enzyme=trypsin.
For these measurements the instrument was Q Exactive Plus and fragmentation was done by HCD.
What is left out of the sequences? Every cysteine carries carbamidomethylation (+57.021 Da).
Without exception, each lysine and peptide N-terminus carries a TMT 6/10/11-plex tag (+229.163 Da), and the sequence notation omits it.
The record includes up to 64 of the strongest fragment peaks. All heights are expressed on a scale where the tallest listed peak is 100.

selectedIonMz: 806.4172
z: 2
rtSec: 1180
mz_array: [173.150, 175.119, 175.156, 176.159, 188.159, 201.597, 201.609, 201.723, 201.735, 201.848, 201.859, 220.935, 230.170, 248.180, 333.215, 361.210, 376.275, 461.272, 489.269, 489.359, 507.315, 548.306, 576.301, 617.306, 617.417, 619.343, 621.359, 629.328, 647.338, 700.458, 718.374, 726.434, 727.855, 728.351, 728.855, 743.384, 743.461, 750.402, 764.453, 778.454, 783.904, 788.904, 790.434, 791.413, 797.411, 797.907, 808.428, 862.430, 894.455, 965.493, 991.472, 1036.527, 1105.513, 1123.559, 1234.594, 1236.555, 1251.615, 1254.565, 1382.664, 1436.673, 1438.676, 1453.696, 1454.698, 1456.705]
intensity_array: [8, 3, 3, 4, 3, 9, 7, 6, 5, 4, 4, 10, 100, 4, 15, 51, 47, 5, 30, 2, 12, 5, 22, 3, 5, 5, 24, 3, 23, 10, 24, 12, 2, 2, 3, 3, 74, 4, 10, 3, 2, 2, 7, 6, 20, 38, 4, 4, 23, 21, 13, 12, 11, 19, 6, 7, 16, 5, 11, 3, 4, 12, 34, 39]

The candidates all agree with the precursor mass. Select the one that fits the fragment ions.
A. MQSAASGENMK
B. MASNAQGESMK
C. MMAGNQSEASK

The answer is A. Tally of matched b and y ions: 18 for A, 6 for B and 4 for C.

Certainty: 0.99
Fragment annotation: {"y1": 376.28, "y2": 507.32, "y3": 621.36, "y4": 750.40, "y6": 894.46, "y7": 965.49, "y8": 1036.53, "y9": 1123.56, "y10": 1251.62, "b1": 361.21, "b2": 489.27, "b3": 576.30, "b4": 647.34, "b5": 718.37, "b7": 862.43, "b8": 991.47, "b9": 1105.51, "b10": 1236.56, "y10-NH3": 1234.59, "y10-H2O++": 617.31, "b4-H2O": 629.33, "a1": 333.22, "a2": 461.27, "a3": 548.31, "a4": 619.34, "precursor-H2O++": 797.41, "precursor-NH3++": 797.91, "intact tag": 230.17}